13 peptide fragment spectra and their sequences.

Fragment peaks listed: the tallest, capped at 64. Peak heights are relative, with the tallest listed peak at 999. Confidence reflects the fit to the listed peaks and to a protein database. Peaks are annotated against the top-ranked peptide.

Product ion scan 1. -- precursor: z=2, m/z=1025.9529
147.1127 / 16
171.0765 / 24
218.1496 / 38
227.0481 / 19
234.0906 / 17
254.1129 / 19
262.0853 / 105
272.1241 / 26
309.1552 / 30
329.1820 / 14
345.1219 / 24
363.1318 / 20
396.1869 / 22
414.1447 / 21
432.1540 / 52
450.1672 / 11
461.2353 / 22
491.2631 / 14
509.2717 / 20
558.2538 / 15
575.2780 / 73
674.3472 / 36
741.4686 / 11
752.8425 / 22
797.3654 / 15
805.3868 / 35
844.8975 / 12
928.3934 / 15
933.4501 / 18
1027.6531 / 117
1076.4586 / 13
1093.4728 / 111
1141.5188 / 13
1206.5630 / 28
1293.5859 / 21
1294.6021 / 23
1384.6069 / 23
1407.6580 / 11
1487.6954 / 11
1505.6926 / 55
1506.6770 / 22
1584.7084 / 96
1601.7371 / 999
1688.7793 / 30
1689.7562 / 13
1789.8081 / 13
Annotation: 147.1127 [y1]; 218.1496 [y2]; 234.0906 [a2]; 262.0853 [b2]; 309.1552 [internal PPN]; 329.1820 [y3-H2O]; 345.1219 [b3-H2O]; 363.1318 [b3]; 396.1869 [internal SPPN]; 432.1540 [b4-H2O]; 450.1672 [b4]; 461.2353 [y4]; 509.2717 [internal PPNSI]; 558.2538 [y5-NH3]; 575.2780 [y5]; 674.3472 [y6]; 752.8425 [y13^2]; 805.3868 [y7]; 844.8975 [y15^2]; 933.4501 [y8]; 1076.4586 [y9-NH3]; 1093.4728 [y9]; 1206.5630 [y10]; 1293.5859 [y11]; 1407.6580 [y12]; 1584.7084 [y14-NH3]; 1601.7371 [y14]; 1688.7793 [y15]; 1789.8081 [y16]
Proposed peptide: TC(cam)TSPPNSIC(cam)QMVNNEAK
Reliability: very strong
Theoretical neutral mass: 2049.8918 Da
Backbone bonds with an ion: 15 of 17

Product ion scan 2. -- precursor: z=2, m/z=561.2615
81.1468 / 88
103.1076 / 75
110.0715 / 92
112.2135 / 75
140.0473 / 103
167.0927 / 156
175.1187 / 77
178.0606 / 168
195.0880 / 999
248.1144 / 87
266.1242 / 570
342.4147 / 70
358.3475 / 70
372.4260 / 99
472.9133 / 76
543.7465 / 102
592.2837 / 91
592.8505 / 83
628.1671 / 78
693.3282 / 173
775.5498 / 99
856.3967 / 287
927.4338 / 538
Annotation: 110.0715 [Imm-H]; 167.0927 [a2]; 175.1187 [y1]; 195.0880 [b2]; 248.1144 [b3-H2O]; 266.1242 [b3]; 592.2837 [y5]; 693.3282 [y6]; 856.3967 [y7]; 927.4338 [y8]
Proposed peptide: GHAYTVTGC(cam)R
Reliability: very strong
Theoretical neutral mass: 1120.5084 Da
Backbone bonds with an ion: 5 of 9

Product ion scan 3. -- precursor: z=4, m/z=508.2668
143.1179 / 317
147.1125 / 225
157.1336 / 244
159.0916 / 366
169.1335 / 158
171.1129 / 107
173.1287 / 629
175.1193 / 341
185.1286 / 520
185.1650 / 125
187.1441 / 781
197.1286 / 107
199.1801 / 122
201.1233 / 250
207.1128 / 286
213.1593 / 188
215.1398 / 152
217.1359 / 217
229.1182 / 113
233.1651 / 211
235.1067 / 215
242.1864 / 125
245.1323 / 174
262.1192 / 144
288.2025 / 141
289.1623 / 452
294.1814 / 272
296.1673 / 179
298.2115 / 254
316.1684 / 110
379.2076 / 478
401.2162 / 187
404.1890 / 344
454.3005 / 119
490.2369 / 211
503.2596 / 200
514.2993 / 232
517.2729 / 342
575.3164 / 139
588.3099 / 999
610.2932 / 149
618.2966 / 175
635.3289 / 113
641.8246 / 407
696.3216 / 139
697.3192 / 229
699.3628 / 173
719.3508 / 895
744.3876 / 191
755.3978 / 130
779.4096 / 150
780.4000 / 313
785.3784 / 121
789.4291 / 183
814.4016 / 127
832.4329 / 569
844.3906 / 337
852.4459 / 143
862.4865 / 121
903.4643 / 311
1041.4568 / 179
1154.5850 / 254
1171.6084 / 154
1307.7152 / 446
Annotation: 175.1193 [y1]; 242.1864 [b2]; 379.2076 [y3]; 490.2369 [y4-NH3]; 503.2596 [y8^2]; 575.3164 [b5]; 618.2966 [y5-NH3]; 635.3289 [y5]; 641.8246 [b11^2]; 1154.5850 [b10]
Proposed peptide: IKADFAELHEQLQQGFR
Reliability: strong
Theoretical neutral mass: 2029.0381 Da
Backbone bonds with an ion: 8 of 16

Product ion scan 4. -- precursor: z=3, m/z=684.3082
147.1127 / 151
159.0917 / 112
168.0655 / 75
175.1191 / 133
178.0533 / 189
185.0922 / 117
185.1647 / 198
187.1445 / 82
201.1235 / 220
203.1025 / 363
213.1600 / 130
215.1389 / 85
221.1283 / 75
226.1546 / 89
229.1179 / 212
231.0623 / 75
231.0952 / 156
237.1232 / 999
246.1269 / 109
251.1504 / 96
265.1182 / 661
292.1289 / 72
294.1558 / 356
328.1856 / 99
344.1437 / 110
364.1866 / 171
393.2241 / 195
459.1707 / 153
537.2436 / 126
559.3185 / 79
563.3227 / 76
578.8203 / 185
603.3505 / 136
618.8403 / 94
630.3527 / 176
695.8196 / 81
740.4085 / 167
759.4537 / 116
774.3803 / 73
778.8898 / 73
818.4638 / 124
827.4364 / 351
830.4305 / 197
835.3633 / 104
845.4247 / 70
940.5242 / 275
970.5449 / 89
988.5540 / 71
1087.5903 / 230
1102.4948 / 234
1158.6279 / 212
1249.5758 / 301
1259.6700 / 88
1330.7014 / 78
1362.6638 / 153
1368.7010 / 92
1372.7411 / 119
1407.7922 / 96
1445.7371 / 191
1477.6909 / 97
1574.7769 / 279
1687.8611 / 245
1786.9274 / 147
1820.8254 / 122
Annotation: 147.1127 [y1]; 203.1025 [a2]; 231.0952 [b2]; 364.1866 [y3-NH3]; 740.4085 [y6-NH3]; 1102.4948 [y9]; 1249.5758 [y10]; 1362.6638 [y11]; 1477.6909 [y12]; 1820.8254 [y15]
Proposed peptide: TEDDLDLFDDDFKTAYK
Reliability: strong
Theoretical neutral mass: 2049.9055 Da
Backbone bonds with an ion: 6 of 16

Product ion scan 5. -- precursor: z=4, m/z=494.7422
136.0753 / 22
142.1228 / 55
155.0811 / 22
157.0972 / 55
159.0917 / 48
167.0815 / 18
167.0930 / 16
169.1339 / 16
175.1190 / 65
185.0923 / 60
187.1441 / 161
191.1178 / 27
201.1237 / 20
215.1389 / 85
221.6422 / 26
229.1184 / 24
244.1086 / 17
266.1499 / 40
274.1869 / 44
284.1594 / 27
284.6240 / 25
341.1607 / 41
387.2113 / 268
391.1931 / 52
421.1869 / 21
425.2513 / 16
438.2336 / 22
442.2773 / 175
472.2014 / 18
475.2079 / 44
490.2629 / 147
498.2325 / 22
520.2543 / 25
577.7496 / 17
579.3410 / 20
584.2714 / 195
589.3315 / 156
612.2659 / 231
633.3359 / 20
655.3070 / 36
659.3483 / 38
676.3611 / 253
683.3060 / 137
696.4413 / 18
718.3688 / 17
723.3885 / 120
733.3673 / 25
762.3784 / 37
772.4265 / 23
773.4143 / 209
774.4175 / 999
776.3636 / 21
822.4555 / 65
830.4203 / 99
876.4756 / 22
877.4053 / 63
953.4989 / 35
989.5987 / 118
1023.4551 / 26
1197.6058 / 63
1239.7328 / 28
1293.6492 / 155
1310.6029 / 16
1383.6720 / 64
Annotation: 159.0917 [Imm-W]; 175.1190 [y1]; 221.6422 [y4^2]; 341.1607 [internal PGW]; 425.2513 [y4-NH3]; 442.2773 [y4]; 472.2014 [internal PGWM]; 475.2079 [b4]; 577.7496 [b10^2]; 579.3410 [y5]; 584.2714 [a5]; 612.2659 [b5]; 655.3070 [a6]; 683.3060 [b6]; 723.3885 [y7]; 822.4555 [y8]; 830.4203 [y16^2]; 953.4989 [y9]; 1023.4551 [b9]; 1293.6492 [y12]; 1310.6029 [b12]
Proposed peptide: RC(cam)GTHAPGWMVGSHPGLR
Reliability: very strong
Theoretical neutral mass: 1974.9417 Da
Backbone bonds with an ion: 11 of 17

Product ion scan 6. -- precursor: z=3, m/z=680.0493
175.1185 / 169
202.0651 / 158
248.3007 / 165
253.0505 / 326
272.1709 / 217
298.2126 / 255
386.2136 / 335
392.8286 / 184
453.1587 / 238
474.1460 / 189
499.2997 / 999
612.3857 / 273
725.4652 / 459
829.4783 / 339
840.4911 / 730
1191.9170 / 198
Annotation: 175.1185 [y1]; 272.1709 [y2]; 298.2126 [b3]; 386.2136 [y3]; 499.2997 [y4]; 612.3857 [y5]; 725.4652 [y6]; 840.4911 [y7]
Proposed peptide: ALILSQWSEAVDLILNPR
Reliability: strong
Theoretical neutral mass: 2037.1259 Da
Backbone bonds with an ion: 8 of 17

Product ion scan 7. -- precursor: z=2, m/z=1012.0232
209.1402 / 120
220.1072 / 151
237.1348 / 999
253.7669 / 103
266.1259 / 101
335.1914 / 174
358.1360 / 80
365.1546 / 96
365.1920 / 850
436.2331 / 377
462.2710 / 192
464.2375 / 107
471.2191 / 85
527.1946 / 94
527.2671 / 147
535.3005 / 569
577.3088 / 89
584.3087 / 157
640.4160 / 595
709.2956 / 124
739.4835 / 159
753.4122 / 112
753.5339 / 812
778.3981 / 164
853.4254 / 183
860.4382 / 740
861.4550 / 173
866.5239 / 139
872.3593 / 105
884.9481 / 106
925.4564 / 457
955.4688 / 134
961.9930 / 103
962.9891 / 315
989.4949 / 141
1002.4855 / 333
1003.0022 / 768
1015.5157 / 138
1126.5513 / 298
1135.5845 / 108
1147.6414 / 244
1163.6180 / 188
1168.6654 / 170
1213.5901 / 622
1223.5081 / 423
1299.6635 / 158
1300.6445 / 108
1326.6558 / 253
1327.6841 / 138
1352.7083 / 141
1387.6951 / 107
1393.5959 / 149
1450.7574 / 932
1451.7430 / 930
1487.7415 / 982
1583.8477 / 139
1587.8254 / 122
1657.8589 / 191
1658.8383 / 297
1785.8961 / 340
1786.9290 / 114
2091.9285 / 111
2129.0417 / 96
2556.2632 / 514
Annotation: 462.2710 [y4]; 584.3087 [b5]; 860.4382 [y8]; 955.4688 [y17^2]; 989.4949 [y9]; 1126.5513 [y10]; 1163.6180 [b10]; 1213.5901 [y11]; 1326.6558 [y12]
Proposed peptide: ILQNDILSHEPSVDSLSR
Reliability: strong
Theoretical neutral mass: 2022.0382 Da
Backbone bonds with an ion: 8 of 17
Likely also present: VHQAVTSFQVFNSLETSK, 2+, precursor 1011.52. Ions: 237.1348 [b2]; 335.1914 [y3]; 365.1920 [b3]; 436.2331 [b4]; 464.2375 [y4]; 535.3005 [b5]; 778.3981 [y7]; 1299.6635 [y11]; 1487.7415 [y13]; 1657.8589 [y15]

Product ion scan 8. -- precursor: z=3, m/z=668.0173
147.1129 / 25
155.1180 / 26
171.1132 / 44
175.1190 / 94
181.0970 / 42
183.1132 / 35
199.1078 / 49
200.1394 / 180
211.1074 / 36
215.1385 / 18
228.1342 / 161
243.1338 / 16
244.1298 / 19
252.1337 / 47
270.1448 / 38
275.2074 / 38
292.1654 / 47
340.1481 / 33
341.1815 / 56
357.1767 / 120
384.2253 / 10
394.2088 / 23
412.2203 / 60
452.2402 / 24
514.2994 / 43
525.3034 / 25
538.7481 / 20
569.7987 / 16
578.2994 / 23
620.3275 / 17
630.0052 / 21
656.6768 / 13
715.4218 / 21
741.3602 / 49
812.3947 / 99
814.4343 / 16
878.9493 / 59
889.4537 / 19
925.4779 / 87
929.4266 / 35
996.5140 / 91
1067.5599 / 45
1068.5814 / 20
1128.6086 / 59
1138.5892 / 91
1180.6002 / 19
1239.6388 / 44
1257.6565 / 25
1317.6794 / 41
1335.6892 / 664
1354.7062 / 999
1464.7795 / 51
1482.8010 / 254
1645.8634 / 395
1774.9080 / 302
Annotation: 171.1132 [internal LG]; 175.1190 [y1]; 200.1394 [a2]; 211.1074 [b2-NH3]; 228.1342 [b2]; 243.1338 [y4-H2O^2]; 292.1654 [internal YK]; 340.1481 [b3-NH3]; 357.1767 [b3]; 620.3275 [y11-H2O^2]; 630.0052 [y16^3]; 715.4218 [y6]; 814.4343 [y14-H2O^2]; 878.9493 [y15-H2O^2]; 1128.6086 [y10]; 1239.6388 [y11-H2O]; 1257.6565 [y11]; 1354.7062 [y12]; 1464.7795 [y13-H2O]; 1482.8010 [y13]; 1645.8634 [y14]; 1774.9080 [y15]
Proposed peptide: NLEYKPENLGEVLRGDR
Reliability: very strong
Theoretical neutral mass: 2001.0280 Da
Backbone bonds with an ion: 9 of 16

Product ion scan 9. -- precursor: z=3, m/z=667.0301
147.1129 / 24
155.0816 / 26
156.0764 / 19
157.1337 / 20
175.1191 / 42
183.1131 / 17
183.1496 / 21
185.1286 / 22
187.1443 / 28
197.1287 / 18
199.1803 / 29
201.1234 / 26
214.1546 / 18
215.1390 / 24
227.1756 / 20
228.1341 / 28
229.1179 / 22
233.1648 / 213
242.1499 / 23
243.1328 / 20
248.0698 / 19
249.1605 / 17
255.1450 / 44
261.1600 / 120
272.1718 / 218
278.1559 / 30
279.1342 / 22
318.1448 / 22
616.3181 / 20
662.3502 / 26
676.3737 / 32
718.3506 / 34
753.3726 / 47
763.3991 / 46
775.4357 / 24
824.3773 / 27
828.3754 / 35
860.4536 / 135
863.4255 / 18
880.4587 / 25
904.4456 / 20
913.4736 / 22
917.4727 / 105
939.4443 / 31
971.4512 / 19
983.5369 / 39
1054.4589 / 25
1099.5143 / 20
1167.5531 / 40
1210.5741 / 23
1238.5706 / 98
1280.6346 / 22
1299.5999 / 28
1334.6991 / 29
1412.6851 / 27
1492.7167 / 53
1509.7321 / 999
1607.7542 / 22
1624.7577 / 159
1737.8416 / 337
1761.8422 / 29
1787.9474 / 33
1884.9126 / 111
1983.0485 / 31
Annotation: 147.1129 [y1]; 233.1648 [b5-H2O^2]; 278.1559 [y2]; 662.3502 [b13^2]; 676.3737 [y6]; 763.3991 [y7]; 860.4536 [y8]; 917.4727 [y9]; 983.5369 [b9]
Proposed peptide: GKLALLEEEVGPSGIEVMK
Reliability: strong
Theoretical neutral mass: 1998.0707 Da
Backbone bonds with an ion: 7 of 18

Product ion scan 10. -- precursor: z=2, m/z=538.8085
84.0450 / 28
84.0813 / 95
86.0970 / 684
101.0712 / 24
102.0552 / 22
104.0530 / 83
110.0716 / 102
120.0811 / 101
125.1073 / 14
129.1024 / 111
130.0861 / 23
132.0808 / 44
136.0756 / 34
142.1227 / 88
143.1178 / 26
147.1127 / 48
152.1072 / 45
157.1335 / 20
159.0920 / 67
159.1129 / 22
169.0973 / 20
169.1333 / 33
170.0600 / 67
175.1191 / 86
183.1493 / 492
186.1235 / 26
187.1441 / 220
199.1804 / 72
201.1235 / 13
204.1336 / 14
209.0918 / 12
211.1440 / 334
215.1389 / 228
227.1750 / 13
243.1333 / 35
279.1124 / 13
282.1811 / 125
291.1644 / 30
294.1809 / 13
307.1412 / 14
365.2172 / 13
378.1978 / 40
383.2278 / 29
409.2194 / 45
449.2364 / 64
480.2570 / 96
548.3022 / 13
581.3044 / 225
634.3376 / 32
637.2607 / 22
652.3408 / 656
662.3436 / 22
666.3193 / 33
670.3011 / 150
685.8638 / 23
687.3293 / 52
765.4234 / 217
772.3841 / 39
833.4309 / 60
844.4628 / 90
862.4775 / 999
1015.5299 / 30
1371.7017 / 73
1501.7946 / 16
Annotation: 86.0970 [Imm-L/I]; 136.0756 [Imm-Y]; 175.1191 [y1]; 183.1493 [internal PL-CO]; 187.1441 [a2]; 211.1440 [internal PL]; 215.1389 [b2]; 282.1811 [internal PLA]; 294.1809 [b3-H2O]; 383.2278 [internal TPLA]; 409.2194 [y3]; 480.2570 [y4]; 581.3044 [y5]; 652.3408 [y6]; 765.4234 [y7]; 844.4628 [y8-H2O]; 862.4775 [y8]
Proposed peptide: LTPLATAYAR
Reliability: very strong
Theoretical neutral mass: 1075.6026 Da
Backbone bonds with an ion: 7 of 9

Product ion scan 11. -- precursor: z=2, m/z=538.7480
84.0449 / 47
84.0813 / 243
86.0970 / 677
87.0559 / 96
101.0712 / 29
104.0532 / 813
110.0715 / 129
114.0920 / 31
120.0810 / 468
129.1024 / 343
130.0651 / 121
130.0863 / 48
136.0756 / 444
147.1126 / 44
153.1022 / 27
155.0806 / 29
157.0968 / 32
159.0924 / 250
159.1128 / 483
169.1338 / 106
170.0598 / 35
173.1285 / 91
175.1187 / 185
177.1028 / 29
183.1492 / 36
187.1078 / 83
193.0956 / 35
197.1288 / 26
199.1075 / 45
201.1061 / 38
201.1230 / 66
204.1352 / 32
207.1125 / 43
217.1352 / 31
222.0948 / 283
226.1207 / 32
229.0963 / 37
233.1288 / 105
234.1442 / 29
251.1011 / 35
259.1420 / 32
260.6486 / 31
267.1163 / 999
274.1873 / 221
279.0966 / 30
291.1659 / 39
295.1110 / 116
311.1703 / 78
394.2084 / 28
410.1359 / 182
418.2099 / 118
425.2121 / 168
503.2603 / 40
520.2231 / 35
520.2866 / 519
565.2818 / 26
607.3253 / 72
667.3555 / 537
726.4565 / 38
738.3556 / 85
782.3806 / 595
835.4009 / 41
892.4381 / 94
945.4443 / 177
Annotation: 104.0532 [Imm-M]; 120.0810 [Imm-F]; 136.0756 [Imm-Y]; 175.1187 [y1]; 251.1011 [internal YD-CO]; 259.1420 [y2-NH3]; 260.6486 [y4^2]; 267.1163 [a2]; 279.0966 [internal YD]; 295.1110 [b2]; 410.1359 [b3]; 503.2603 [y4-NH3]; 520.2866 [y4]; 667.3555 [y5]; 782.3806 [y6]; 945.4443 [y7]
Proposed peptide: MYDFPFTR
Reliability: very strong
Theoretical neutral mass: 1075.4797 Da
Backbone bonds with an ion: 5 of 7

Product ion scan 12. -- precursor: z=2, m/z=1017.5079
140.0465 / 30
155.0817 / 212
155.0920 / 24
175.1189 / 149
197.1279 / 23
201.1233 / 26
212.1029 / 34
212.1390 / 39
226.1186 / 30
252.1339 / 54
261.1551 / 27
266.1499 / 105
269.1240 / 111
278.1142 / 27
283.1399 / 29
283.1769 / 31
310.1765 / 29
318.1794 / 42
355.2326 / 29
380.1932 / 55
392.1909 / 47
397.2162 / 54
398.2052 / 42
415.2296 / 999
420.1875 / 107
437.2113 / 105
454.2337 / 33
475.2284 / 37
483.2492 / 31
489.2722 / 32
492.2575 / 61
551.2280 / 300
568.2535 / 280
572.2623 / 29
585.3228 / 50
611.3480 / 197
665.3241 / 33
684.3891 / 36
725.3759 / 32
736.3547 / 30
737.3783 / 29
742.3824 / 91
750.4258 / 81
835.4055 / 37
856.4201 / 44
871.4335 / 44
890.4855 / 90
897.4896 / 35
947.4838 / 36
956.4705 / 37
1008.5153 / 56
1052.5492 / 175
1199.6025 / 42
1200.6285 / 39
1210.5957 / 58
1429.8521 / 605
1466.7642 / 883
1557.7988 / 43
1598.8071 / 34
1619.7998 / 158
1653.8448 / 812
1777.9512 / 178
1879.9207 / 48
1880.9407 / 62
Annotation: 155.0817 [b2]; 197.1279 [internal PV]; 252.1339 [b3]; 261.1551 [y2]; 266.1499 [internal PPA]; 269.1240 [internal PGN]; 283.1399 [internal PAN]; 318.1794 [y3]; 380.1932 [internal PPAN]; 397.2162 [y4-H2O]; 398.2052 [y4-NH3]; 415.2296 [y4]; 420.1875 [b5-NH3]; 437.2113 [b5]; 551.2280 [b6-NH3]; 568.2535 [b6]; 611.3480 [y6]; 725.3759 [y7-NH3]; 742.3824 [y7]; 835.4055 [b9]; 856.4201 [y16^2]; 871.4335 [y8]; 1008.5153 [precursor-H2O^2]; 1199.6025 [y11]; 1466.7642 [y14]; 1619.7998 [b16]; 1879.9207 [y18]
Proposed peptide: GPPANMPGINTLEMPVPGNK
Reliability: very strong
Theoretical neutral mass: 2033.0074 Da
Backbone bonds with an ion: 12 of 19

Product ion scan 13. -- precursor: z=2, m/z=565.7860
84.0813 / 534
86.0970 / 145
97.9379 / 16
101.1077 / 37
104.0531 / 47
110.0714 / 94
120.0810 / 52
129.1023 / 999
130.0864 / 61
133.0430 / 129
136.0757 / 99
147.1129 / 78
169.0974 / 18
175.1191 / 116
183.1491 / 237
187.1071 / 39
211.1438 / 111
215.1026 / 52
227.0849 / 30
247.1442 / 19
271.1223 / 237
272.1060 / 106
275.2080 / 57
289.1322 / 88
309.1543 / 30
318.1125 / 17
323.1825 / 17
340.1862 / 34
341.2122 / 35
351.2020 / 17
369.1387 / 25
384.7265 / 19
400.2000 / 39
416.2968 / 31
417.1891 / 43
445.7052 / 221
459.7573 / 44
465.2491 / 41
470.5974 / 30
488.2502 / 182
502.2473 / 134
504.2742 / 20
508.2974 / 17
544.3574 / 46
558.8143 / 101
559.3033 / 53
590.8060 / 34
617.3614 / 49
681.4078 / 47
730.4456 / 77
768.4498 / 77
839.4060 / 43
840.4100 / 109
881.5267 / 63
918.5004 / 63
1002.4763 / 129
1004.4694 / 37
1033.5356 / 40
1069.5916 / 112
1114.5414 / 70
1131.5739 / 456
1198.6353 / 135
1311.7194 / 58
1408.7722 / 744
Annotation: 84.0813 [Imm-K-NH3]; 101.1077 [a1]; 104.0531 [Imm-M]; 120.0810 [Imm-F]; 129.1023 [y1-H2O]; 130.0864 [y1-NH3]; 136.0757 [Imm-Y]; 147.1129 [y1]; 351.2020 [y3]; 465.2491 [y4]; 839.4060 [y8]; 1002.4763 [y9]
Proposed peptide: KYGSMVNGFK
Reliability: strong
Theoretical neutral mass: 1129.5590 Da
Backbone bonds with an ion: 5 of 9

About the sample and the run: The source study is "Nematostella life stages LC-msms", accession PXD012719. Source species: Nematostella vectensis. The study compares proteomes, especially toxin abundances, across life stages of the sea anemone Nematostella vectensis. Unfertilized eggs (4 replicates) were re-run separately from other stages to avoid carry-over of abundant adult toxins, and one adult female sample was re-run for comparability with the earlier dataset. Protein cleavage by trypsin. Source instrument: Q Exactive. Where isotope peaks gave a fragment's charge, it was converted to its singly charged m/z.